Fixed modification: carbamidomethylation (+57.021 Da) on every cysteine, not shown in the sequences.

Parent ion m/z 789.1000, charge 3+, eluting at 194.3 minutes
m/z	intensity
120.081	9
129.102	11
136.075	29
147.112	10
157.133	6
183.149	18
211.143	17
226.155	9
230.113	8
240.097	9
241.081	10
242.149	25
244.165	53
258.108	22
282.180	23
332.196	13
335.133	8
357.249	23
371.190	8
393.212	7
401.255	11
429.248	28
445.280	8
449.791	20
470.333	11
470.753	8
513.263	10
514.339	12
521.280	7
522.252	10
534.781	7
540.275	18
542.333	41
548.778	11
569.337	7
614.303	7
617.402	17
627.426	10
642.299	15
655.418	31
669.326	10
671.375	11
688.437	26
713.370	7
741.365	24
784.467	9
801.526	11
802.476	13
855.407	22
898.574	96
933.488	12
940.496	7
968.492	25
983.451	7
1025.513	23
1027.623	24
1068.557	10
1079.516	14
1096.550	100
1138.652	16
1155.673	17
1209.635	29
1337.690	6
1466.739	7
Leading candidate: YGNLGHVNIGAIQEPLAFILPK picked at isotope +1 - 0.90
Calculated monoisotopic mass: 2363.3002 Da
Explained intensity: 85%
Protein: Conserved oligomeric Golgi complex subunit 8 (COG8, Q96MW5)
Residues: 537-558
Organism: Homo sapiens
Annotated peaks: {"y1": 147.112, "y2": 244.165, "y3": 357.249, "y4": 470.333, "y5": 617.402, "y6": 688.437, "y7": 801.526, "y8": 898.574, "y8^2+": 449.791, "y9": 1027.623, "y10": 1155.673, "b3": 335.133, "b6": 642.299, "b7": 741.365, "b7^2+": 371.190, "b8": 855.407, "b9": 968.492, "b10": 1025.513, "b10^2+": 513.263, "b11": 1096.550, "b11^2+": 548.778, "b12": 1209.635, "b13": 1337.690, "b14": 1466.739, "y1-H2O": 129.102, "y2-H2O": 226.155, "y10-NH3": 1138.652, "y10-H2O^2+": 569.337, "b11-NH3": 1079.516, "a6": 614.303, "a7": 713.370, "a9": 940.496, "a11": 1068.557, "int. PL-CO": 183.149, "int. PL": 211.143, "int. QE-CO": 230.113, "int. QE-H2O": 240.097, "int. IQ": 242.149, "int. QE": 258.108, "int. PLA": 282.180, "int. LAF": 332.196, "int. PLAF": 429.248, "int. LAFI": 445.280, "int. PLAFI": 542.333, "int. PLAFIL": 655.418, "imm. F": 120.081, "imm. Y": 136.075}

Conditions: Sample origin: Homo sapiens. Experimental condition: run type: fraction series; strain: HEK293; material: cells; dose: 250 µg peptide; fraction: 06. For digestion, trypsin was used. The spectra were recorded with HCD fragmentation.